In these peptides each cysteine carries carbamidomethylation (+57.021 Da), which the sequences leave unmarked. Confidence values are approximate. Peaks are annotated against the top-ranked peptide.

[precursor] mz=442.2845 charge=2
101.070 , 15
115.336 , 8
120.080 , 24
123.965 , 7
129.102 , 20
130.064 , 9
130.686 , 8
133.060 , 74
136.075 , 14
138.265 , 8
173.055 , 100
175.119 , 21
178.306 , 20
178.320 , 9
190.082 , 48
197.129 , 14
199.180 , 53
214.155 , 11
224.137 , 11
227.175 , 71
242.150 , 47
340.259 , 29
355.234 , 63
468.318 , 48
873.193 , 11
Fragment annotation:
133.06 → y1
190.08 → y2
227.18 → b2
340.26 → b3
468.32 → b4
173.06 → y2-NH3
199.18 → a2
214.16 → int(LQ-CO)
242.15 → int(LQ)
355.23 → int(LLQ)
101.07 → Imm-Q
Hits: {"ILLQLLGN": "confident, 99%"}
Precursor mass error: +0.7 ppm
Cleavages seen: 5 of 7

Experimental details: Peptides were generated by digestion with trypsin. MS used: Orbitrap Fusion Lumos.